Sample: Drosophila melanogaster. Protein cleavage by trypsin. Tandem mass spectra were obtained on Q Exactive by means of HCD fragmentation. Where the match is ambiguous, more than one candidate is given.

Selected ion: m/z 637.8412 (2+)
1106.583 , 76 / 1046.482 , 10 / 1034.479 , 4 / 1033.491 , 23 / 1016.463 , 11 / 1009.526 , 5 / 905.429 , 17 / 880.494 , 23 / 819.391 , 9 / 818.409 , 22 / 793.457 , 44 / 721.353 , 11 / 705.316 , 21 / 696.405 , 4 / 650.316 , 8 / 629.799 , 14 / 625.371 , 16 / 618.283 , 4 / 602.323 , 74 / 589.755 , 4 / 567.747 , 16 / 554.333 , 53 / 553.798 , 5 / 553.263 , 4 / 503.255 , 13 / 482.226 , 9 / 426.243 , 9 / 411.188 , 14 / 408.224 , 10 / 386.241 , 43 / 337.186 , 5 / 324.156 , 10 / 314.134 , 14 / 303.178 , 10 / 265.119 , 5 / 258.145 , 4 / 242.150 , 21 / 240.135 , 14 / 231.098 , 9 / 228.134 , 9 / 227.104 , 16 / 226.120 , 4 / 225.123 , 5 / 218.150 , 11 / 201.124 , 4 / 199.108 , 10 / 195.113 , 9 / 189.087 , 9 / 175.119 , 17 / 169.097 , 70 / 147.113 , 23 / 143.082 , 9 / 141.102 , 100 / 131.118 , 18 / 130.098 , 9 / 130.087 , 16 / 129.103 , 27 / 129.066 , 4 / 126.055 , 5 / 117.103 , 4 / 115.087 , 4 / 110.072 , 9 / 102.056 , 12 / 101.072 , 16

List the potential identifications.
1. APPESPAAPAPAAK	secure

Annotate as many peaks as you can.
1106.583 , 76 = y12+ / 1046.482 , 10 = unassigned / 1034.479 , 4 = unassigned / 1033.491 , 23 = unassigned / 1016.463 , 11 = unassigned / 1009.526 , 5 = y11+ / 905.429 , 17 = unassigned / 880.494 , 23 = y10+ / 819.391 , 9 = unassigned / 818.409 , 22 = b9+ / 793.457 , 44 = y9+ / 721.353 , 11 = b8+ / 705.316 , 21 = unassigned / 696.405 , 4 = y8+ / 650.316 , 8 = b7+ / 629.799 , 14 = unassigned / 625.371 , 16 = y7+ / 618.283 , 4 = unassigned / 602.323 , 74 = y13++ / 589.755 , 4 = unassigned / 567.747 , 16 = unassigned / 554.333 , 53 = y6+ / 553.798 , 5 = y12++ / 553.263 , 4 = int. PESPAA / 503.255 , 13 = unassigned / 482.226 , 9 = b5+ / 426.243 , 9 = unassigned / 411.188 , 14 = int. PPES / 408.224 , 10 = int. PAAPA / 386.241 , 43 = y4+ / 337.186 , 5 = int. PAAP / 324.156 , 10 = int. PPE / 314.134 , 14 = int. PES / 303.178 , 10 = unassigned / 265.119 , 5 = unassigned / 258.145 , 4 = unassigned / 242.150 , 21 = unassigned / 240.135 , 14 = int. PAA / 231.098 , 9 = unassigned / 228.134 , 9 = unassigned / 227.104 , 16 = int. PE / 226.120 , 4 = unassigned / 225.123 , 5 = unassigned / 218.150 , 11 = y2+ / 201.124 , 4 = y2-NH3+ / 199.108 , 10 = int. PE-CO / 195.113 , 9 = int. PP / 189.087 , 9 = unassigned / 175.119 , 17 = unassigned / 169.097 , 70 = b2+ / 147.113 , 23 = y1+ / 143.082 , 9 = int. AA / 141.102 , 100 = a2+ / 131.118 , 18 = unassigned / 130.098 , 9 = unassigned / 130.087 , 16 = y1-NH3+ / 129.103 , 27 = y1-H2O+ / 129.066 , 4 = unassigned / 126.055 , 5 = unassigned / 117.103 , 4 = unassigned / 115.087 , 4 = int. AA-CO / 110.072 , 9 = unassigned / 102.056 , 12 = E immonium / 101.072 , 16 = unassigned

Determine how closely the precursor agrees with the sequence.
Against the calculated m/z of 637.8406, the error is +0.9 ppm.

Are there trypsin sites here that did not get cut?
Zero missed sites.

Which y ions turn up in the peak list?
y1, y2, y4, y6, y7, y8, y9, y10, y11, y12 and y13.

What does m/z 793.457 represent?
Peak m/z 793.457 -> y9+: the last 9 residues (PAAPAPAAK), charge 1+.